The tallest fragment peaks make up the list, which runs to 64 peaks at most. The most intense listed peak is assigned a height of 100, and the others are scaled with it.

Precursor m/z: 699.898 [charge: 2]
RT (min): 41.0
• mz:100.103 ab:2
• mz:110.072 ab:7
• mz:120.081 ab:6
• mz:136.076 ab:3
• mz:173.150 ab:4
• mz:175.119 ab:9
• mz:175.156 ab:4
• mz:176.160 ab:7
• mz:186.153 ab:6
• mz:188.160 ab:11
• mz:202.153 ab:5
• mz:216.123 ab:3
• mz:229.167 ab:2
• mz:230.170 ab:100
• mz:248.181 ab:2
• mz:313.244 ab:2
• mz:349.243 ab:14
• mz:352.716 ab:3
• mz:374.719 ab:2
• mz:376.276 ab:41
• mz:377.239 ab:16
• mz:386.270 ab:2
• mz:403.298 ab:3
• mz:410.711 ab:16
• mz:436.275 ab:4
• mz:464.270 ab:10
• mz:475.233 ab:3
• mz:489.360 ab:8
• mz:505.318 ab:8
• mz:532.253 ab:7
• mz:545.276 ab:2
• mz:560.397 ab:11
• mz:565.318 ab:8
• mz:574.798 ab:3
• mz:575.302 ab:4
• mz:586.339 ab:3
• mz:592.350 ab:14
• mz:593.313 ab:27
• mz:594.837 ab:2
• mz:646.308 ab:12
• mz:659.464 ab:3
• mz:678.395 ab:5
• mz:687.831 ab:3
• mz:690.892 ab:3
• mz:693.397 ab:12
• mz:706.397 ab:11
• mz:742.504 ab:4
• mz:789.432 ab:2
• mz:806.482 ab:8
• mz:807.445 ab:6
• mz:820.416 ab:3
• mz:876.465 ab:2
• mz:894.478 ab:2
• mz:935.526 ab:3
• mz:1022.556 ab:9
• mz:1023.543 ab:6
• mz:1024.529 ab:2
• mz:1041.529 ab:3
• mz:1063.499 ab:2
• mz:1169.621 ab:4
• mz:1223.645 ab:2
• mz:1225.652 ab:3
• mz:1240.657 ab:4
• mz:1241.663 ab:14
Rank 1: [TMT6plex]-FSELTSEK[TMT6plex] (0.99)
PTMs: a TMT 6/10/11-plex tag on the N-terminus and a TMT 6/10/11-plex tag on K8; Formula: C57[13C]8H105N11[15N]2O20; Monoisotopic mass: 1397.7808 Da; Intensity explained: 60%; Bond coverage: 7 of 7; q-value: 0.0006; Species: Mus musculus; Order not fixed by the main ion series: none
Fragment assignments: 120.08: imm F; 230.17: tag ion; 349.24: a1+; 376.28: y1+; 377.24: b1+; 436.28: a2+; 464.27: b2+; 505.32: y2+; 565.32: a3+; 575.30: b3-H2O+; 592.35: y3+; 593.31: b3+; 690.89: prec-H2O++; 693.40: y4+; 706.40: b4+; 789.43: b5-H2O+; 806.48: y5+; 807.45: b5+; 876.47: b6-H2O+; 894.48: b6+; 935.53: y6+; 1022.56: y7+

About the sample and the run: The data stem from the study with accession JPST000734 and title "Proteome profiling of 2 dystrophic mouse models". Derived from Mus musculus. Sample details: strain: C57BL/6 background; material: tibialis anterior muscle; health: mixed: healthy and Duchenne muscular dystrophy models; multiplexed genotypes: wild type, mdx, mdx52 (3 mice each); fraction: IEF fraction 53. The digest was prepared with trypsin. Recorded with HCD fragmentation (instrument: Q Exactive).